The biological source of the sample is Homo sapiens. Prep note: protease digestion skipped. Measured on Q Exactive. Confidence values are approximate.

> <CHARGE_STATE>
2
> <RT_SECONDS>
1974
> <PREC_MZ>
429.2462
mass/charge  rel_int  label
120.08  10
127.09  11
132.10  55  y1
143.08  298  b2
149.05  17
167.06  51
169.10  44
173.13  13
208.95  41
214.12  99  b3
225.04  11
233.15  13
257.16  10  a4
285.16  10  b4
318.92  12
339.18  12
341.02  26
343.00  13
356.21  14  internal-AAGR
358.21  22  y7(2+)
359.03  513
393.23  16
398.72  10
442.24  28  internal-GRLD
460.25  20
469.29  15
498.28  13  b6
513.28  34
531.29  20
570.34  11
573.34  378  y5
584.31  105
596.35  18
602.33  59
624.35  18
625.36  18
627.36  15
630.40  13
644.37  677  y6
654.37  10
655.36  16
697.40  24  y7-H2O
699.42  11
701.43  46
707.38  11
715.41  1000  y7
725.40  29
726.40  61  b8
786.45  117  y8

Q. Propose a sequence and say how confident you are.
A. AAAAGRLDL
Probability correct: 99%
Alternative assignments: none close

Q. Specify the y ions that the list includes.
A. y1, y5, y6, y7 and y8.

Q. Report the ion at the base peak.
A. The signal at m/z 715.41 is annotated y7: the last 7 residues (AAGRLDL), charge 1+.